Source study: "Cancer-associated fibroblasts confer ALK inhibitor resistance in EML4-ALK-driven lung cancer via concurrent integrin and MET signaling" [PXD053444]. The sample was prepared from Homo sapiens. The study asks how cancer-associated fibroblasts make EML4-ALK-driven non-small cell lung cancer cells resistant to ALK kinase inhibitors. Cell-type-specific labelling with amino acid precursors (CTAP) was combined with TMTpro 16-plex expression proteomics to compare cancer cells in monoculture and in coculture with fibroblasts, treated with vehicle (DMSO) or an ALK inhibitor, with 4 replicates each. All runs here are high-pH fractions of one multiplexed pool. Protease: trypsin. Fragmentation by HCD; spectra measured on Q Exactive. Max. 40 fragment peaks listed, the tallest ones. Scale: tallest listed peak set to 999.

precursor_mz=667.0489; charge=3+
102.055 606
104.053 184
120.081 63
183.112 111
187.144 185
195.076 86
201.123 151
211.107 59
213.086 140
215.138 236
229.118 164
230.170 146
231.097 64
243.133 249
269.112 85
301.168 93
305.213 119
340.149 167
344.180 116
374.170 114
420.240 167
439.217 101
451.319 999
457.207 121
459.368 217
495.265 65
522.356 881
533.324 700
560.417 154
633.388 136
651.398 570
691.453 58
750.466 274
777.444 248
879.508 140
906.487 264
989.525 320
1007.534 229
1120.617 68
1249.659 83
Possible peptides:
1) [TMTpro]-DLPFETLEVEAK[TMTpro] (confidence 0.99)
PTMs: a TMTpro tag on the N-terminus and a TMTpro tag on K12; Formula: C79[13C]14H149N15[15N]4O28; Theoretical neutral mass: 1998.1171 Da; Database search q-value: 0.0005; Protein: Large ribosomal subunit protein mL39 (MRPL39, Q9NYK5); Position in protein: 213-224; Protein's organism: Homo sapiens; Precursor neutral mass: 1998.125 Da
Peak identities: 451.32 [y1], 522.36 [y2], 651.40 [y3], 750.47 [y4], 879.51 [y5], 420.24 [b1], 533.32 [b2], 777.44 [b4], 906.49 [b5], 1007.53 [b6], 1120.62 [b7], 1249.66 [b8], 633.39 [y3-H2O], 989.53 [b6-H2O], 187.14 [int(TL-CO)], 201.12 [int(EV-CO)], 211.11 [int(EV-H2O)], 213.09 [int(ET-H2O)], 215.14 [int(TL)], 229.12 [int(EV)], 231.10 [int(ET)], 243.13 [int(LE)], 344.18 [int(ETL)], 374.17 [int(PFE)], 102.06 [imm E], 120.08 [imm F], 305.21 [intact tag]